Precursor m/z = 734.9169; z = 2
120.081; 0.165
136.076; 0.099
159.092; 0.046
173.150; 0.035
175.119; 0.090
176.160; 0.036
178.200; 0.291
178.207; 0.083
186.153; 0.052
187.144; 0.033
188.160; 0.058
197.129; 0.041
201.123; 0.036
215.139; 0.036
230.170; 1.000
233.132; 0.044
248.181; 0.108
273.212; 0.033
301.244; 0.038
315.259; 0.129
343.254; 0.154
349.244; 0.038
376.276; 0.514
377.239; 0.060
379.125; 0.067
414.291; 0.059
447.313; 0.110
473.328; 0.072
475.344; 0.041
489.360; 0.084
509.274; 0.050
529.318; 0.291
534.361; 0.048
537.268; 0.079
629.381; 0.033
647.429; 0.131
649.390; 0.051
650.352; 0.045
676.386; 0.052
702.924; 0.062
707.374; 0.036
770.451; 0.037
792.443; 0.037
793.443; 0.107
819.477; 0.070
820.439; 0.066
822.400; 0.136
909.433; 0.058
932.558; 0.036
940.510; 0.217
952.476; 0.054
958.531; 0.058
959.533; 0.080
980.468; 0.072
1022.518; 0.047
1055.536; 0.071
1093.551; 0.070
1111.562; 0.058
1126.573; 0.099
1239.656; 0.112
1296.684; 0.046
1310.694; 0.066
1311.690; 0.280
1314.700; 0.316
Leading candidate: [+229.1629]-FC[+57.0215]LGDSLAK[+229.1629] (98%)
Modified residues: a TMT 6/10/11-plex tag on the N-terminus, carbamidomethylation on C2 and a TMT 6/10/11-plex tag on K9
Formula: C60[13C]8H111N13[15N]2O18S
Calculated mass: 1467.8161 Da
Mass error: +2.1 ppm
Intensity explained: 39%
Backbone bonds with an ion: 8 of 8
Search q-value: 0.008
From protein: Cytochrome P450 2A12 (Cyp2a12, P56593)
Order not fixed by the main ion series: none
Labelled peaks: 120.081 (immonium F) | 230.170 (whole tag) | 349.244 (a(1)) | 376.276 (y(1)) | 377.239 (b(1)) | 447.313 (y(2)) | 509.274 (a(2)) | 537.268 (b(2)) | 647.429 (y(4)) | 650.352 (b(3)) | 707.374 (b(4)) | 819.477 (y(6)) | 822.400 (b(5)) | 909.433 (b(6)) | 932.558 (y(7)) | 1022.518 (b(7)) | 1093.551 (b(8))

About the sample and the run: The sample derives from Mus musculus. Experimental condition: run type: fraction series; material: liver; genotype: Hlcs floxed; time: 24 h fasted; tmt mix: eGFP-injected control and iCre-injected Hlcs liver knockout; fraction: 11. The sample was digested using trypsin. The instrument in this experiment was Orbitrap Fusion Lumos; ions were fragmented by HCD.